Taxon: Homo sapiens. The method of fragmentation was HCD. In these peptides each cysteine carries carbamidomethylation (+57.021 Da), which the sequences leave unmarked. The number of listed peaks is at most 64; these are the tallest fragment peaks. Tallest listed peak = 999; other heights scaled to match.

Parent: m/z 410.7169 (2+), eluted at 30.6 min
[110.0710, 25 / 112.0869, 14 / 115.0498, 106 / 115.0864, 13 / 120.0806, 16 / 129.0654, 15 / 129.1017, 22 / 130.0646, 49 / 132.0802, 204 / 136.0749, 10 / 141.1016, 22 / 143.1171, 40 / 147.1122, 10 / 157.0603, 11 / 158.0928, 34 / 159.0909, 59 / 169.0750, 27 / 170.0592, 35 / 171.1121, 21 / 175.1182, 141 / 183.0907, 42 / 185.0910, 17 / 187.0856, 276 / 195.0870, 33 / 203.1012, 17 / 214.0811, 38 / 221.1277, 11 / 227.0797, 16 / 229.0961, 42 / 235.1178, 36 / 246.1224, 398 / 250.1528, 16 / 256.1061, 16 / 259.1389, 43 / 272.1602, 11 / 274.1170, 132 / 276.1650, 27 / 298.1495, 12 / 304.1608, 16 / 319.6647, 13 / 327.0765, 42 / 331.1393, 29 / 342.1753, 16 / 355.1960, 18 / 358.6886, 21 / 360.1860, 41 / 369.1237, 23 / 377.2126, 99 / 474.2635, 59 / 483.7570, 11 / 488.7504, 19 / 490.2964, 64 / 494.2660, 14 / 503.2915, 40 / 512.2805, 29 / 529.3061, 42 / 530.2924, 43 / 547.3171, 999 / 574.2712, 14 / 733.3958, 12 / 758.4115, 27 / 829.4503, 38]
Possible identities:
1. SWGLTTR, 99%
Modifications: none; Formula: C36H57N11O11; Intensity explained: 61%; Source protein: Bifunctional glutamate/proline--tRNA ligase (EPRS1, P07814); Protein positions: 1272-1278; Precursor neutral mass: 819.419 Da
Annotated peaks: 547.3171: y5 | 246.1224: a2 | 175.1182: y1 | 274.1170: b2 | 377.2126: y3 | 490.2964: y4 | 159.0909: imm W | 530.2924: y5-NH3 | 259.1389: y2-NH3 | 529.3061: y5-H2O | 360.1860: y3-NH3 | 143.1171: internal GL-CO | 158.0928: y1-NH3 | 331.1393: b3 | 276.1650: y2 | 358.6886: y6-NH3 2+ | 171.1121: internal GL | 203.1012: internal TT | 185.0910: internal TT-H2O | 256.1061: b2-H2O | 112.0869: imm R-NH3 | 733.3958: y6 | 272.1602: internal GLT